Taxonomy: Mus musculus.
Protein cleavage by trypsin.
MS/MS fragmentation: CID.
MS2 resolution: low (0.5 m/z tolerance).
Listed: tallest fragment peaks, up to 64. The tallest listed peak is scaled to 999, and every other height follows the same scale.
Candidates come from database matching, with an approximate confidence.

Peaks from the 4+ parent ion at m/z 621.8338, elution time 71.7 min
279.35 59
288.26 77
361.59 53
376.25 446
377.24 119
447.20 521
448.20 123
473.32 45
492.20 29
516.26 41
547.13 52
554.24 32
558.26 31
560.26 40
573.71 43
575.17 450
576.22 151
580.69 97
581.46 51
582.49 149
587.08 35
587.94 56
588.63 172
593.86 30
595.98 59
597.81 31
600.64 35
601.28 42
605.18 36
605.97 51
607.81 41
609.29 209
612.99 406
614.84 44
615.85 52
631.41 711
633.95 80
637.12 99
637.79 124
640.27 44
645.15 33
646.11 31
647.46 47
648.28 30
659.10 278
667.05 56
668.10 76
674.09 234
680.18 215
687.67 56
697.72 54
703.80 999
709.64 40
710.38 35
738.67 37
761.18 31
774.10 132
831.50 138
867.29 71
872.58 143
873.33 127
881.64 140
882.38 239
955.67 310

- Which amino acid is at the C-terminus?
  Lysine, symbol K.

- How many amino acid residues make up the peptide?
  The peptide has 18 residues.

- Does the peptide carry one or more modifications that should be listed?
  Yes, report a TMT 6/10/11-plex tag on the N-terminus and a TMT 6/10/11-plex tag on K18.

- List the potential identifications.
  [+229.1629]-RDYGVQLVEEGADTFQAK[+229.1629]
How sure: confident
Next best: -

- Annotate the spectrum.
  376.25 y1; 447.20 y2; 575.17 y3; 580.69 b8++; 774.10 b12++; 831.50 b13++; 955.67 b15++; 558.26 y3-NH3; 882.38 y14++ or b14++; 377.24 y1 isotope; 448.20 y2 isotope; 576.22 y3 isotope

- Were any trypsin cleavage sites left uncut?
  Missed cleavages: 1; C-terminal to R1.

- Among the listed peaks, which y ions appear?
  y1, y2 and y3.

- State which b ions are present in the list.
  b8, b12, b13 and b15.

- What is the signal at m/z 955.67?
  m/z 955.67 is b15++: the first 15 residues (RDYGVQLVEEGADTF), charge 2+.